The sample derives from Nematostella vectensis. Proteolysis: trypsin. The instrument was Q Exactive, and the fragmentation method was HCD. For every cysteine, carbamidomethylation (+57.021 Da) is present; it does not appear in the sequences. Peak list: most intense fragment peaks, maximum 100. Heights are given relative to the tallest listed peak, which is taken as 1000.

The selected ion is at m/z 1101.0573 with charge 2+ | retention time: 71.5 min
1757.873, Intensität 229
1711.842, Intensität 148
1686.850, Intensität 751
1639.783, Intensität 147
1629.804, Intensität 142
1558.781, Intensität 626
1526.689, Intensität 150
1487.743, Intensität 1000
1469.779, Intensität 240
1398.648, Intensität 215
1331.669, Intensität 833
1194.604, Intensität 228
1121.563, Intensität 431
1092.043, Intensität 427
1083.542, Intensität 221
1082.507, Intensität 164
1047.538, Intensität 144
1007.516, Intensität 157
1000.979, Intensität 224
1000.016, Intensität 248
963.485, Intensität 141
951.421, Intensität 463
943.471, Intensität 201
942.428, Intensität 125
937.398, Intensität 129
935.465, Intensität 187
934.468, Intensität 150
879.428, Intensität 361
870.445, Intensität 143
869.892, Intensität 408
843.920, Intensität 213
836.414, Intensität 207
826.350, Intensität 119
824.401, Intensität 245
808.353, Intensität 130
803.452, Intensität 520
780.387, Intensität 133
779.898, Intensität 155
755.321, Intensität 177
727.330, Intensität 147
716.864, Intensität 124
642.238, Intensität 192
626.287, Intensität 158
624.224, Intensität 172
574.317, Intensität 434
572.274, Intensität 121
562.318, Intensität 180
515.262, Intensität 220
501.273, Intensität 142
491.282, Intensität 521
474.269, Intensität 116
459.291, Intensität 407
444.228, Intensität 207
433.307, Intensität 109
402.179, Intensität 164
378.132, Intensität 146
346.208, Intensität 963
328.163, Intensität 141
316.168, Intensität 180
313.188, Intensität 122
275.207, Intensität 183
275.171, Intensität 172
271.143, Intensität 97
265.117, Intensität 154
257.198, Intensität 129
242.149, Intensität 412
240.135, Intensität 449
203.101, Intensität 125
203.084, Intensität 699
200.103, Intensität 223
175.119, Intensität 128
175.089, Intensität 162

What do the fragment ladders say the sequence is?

Precursor: m/z 1101.0573; charge: 2+; neutral mass: 2200.100 Da.

From a start of water plus a proton (19.018), the y ions read from the C-terminal end:
y2 275.207: +256.189 = perhaps K + K
y4 491.282: +216.075 = a gap consistent with D + T, or E + S
y5 562.318: +71.036 = A
y7 803.452: +241.134 = a gap consistent with L/I + Q
y9 1047.538: +244.086 = a gap consistent with D + E, or M(+15.99) + P
y10 1194.604: +147.066 = F
y11 1331.669: +137.065 = H
y13 1487.743: +156.074 = a gap consistent with G + V
y14 1558.781: +71.038 = A
y15 1629.804: +71.023 = A
y? 1757.873: +128.069 = a gap consistent with Q, or A + G
What is left from the last y ion to MH+: 443.23 = a gap of unknown composition

b series, read from the N-terminus, starting from a proton (1.007):
b2 203.084: +202.077 = a gap consistent with A + M, or D + S, or T + T
b3 316.168: +113.084 = L/I
b4 444.228: +128.060 = Q
b5 515.262: +71.034 = A
b? 870.445: +355.183 = a gap of unknown composition
b? 1007.516: +137.071 = H
b? 1398.648: +391.132 = a gap of unknown composition
b? 1526.689: +128.041 = Q
b? 1639.783: +113.094 = L/I

The complement of y 1629.804 lies 57.05 from b 515.262: G

These steps get as far as <gap 202.077>LQAGAA<gap 156.074>HF<gap 244.086>QLA<gap 216.075><gap 256.189>, leaving the gaps open. Read L as L or I.

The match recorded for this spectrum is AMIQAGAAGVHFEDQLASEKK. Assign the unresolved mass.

AM weighs 202.078, for the gap of 202.077.
GV weighs 156.090, for the gap of 156.074.
ED weighs 244.070, for the gap of 244.086.
SE weighs 216.075, for the gap of 216.075.
KK weighs 256.190, for the gap of 256.189.
The whole peptide comes to 2200.095 Da, against 2200.100 measured.

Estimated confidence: very strong, 99%
Annotated peaks: 1487.743 -> y13 | 1331.669 -> y11 | 1686.850 -> y16 | 203.084 -> b2 | 1558.781 -> y14 | 491.282 -> y4 | 803.452 -> y7 | 1092.043 -> p-H2O(2+) | 242.149 -> int. IQ | 879.428 -> y17(2+) | 1000.016 -> y19(2+) | 1757.873 -> y17 | 1194.604 -> y10 | 200.103 -> int. QA | 515.262 -> b5 | 1398.648 -> b14 | 843.920 -> y16(2+) | 444.228 -> b4 | 943.471 -> y18(2+) | 275.207 -> y2 | 562.318 -> y5 | 316.168 -> b3 | 175.089 -> a2 | 626.287 -> b7-NH3 | 1007.516 -> b11 | 779.898 -> y14(2+) | 934.468 -> y18-H2O(2+) | 1526.689 -> b15 | 1639.783 -> b16 | 1047.538 -> y9 | 870.445 -> b10 | 1629.804 -> y15 | 328.163 -> int. QAGA | 257.198 -> y2-H2O | 313.188 -> int. IQA